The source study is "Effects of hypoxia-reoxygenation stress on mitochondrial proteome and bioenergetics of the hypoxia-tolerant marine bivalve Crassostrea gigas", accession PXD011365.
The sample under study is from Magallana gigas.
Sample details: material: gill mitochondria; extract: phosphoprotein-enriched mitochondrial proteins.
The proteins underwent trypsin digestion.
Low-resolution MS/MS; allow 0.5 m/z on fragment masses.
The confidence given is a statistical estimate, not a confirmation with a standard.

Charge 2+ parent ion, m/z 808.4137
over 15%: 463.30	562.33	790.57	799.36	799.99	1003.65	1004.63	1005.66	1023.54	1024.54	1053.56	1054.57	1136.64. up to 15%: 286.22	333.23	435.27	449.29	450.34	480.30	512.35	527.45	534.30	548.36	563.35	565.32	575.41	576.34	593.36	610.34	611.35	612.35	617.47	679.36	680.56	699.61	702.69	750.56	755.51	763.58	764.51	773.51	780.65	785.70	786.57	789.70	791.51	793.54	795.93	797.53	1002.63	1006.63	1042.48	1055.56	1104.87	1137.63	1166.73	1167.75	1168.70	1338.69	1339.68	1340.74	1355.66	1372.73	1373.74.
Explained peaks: 333.23 [b3] | 463.30 [b4-NH3] | 480.30 [b4] | 512.35 [y8^2] | 565.32 [a5] | 575.41 [b5-H2O] | 576.34 [b5-NH3] | 593.36 [b5] | 617.47 [y5-NH3] | 797.53 [y6] | 799.36 [precursor-H2O^2] | 1023.54 [y8] | 1024.54 [y8 13C] | 1136.64 [y9] | 1137.63 [y9 13C] | 1340.74 [y11] | 1355.66 [b11-NH3] | 1372.73 [b11] | 1373.74 [b11 13C]
Putative peptide: QFGFLPEYYNIPK (very high, 99%)
Modifications: none | Chemical formula: C80H110N16O20 | Calculated mass: 1614.8082 Da | Precursor mass error: +2.9 ppm | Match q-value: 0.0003 | Precursor neutral mass: 1614.813 Da | Order not shown by the fragments: Q1-F2, P6-E7, Y8-I11, P12-K13